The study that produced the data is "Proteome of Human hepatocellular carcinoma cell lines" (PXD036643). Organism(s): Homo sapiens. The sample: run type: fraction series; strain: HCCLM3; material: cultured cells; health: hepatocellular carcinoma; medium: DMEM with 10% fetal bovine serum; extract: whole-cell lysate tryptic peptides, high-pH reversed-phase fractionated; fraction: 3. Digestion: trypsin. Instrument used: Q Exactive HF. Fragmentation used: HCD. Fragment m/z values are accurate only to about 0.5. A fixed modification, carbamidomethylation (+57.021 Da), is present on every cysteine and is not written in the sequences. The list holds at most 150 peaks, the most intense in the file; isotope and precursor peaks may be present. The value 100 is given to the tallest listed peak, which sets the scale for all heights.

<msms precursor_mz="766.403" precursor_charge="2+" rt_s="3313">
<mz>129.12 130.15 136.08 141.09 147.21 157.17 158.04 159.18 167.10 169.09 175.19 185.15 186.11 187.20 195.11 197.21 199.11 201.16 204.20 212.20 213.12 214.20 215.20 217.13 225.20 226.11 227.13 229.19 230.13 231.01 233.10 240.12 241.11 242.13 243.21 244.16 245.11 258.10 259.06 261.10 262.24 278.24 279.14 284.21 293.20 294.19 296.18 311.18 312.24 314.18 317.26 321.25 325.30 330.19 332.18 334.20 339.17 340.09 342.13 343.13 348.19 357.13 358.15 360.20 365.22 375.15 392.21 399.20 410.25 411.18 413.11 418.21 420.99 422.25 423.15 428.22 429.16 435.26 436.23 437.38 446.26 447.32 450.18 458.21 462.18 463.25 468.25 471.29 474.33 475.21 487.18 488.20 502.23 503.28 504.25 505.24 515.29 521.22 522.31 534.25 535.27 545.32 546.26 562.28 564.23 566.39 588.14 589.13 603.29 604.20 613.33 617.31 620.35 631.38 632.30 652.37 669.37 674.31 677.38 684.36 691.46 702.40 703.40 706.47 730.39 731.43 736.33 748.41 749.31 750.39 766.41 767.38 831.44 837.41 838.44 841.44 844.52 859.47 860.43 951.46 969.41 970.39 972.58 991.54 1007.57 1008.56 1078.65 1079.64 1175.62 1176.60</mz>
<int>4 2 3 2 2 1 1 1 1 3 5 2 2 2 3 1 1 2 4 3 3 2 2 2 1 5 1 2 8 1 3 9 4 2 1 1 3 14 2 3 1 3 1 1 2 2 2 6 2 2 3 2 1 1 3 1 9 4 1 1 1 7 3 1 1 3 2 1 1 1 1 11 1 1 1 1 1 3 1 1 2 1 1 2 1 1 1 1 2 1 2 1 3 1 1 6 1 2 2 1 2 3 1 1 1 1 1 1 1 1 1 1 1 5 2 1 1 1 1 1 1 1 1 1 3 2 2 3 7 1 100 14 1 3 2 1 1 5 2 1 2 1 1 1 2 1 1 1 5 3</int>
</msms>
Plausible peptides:
#1 EKVCRLNQEISR (0.99)
Modifications: only the fixed ones | Molecular formula: C62H110N22O21S | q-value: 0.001 | From protein: Voltage-gated delayed rectifier potassium channel KCNH4 (KCNH4, Q9UQ05) | Residues: 878-889 | Organism: Homo sapiens | Observed mass: 1530.791 Da | Order not shown by the fragments: E1-K2, C4-R5, L6-N7, I10-S11
Fragment annotation:
175.19 y1
375.15 y3
504.25 y4
632.30 y5
859.47 y7
1175.62 y9
258.10 b2
357.13 b3
245.11 y2-NH3
841.44 y7-H2O
240.12 b2-H2O
339.17 b3-H2O
230.13 a2
860.43 y7 13C
1176.60 y9 13C